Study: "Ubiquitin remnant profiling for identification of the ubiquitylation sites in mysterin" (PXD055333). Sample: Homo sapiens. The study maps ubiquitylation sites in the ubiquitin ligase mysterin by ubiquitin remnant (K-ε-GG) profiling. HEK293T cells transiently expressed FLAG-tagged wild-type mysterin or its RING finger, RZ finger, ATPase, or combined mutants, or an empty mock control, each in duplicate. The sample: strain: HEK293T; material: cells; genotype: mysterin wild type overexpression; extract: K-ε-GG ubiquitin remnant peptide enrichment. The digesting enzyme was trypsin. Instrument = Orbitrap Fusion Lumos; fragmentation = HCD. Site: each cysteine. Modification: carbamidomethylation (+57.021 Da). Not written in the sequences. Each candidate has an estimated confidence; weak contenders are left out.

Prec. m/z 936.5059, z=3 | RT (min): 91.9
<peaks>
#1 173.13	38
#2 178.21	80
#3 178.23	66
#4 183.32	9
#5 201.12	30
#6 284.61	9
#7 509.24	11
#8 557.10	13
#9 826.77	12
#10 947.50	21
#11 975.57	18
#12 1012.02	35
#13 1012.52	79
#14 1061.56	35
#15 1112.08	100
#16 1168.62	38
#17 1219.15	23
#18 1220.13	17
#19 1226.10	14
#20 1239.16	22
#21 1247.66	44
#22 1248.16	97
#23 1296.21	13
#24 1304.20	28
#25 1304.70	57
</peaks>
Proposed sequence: SILGTLTVEQIYQDRDQFAK[GG]LVR 90%
Modifications: a diglycine remnant of ubiquitin on K20; Chemical formula: C124H203N35O39; Calculated mass: 2806.4977 Da; Mass error: -0.7 ppm; Explained intensity: 73%; Bond coverage: 9 of 22; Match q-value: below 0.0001; From protein: Flotillin-2 (FLOT2, Q14254); Precursor neutral mass: 2806.496 Da; Residues whose order the peaks leave open: S1-I2, Q10-D16, Q17-R23
Ion assignments: 173.13 is a2, 201.12 is b2, 947.50 is y14^2, 975.57 is y7, 1012.02 is y15^2, 1012.52 is y15^2 M+1, 1061.56 is y16^2, 1112.08 is y17^2, 1168.62 is y18^2, 1219.15 is y19^2, 1239.16 is y20-17^2, 1247.66 is y20^2, 1248.16 is y20^2 M+1, 1304.20 is y21^2, 1304.70 is y21^2 M+1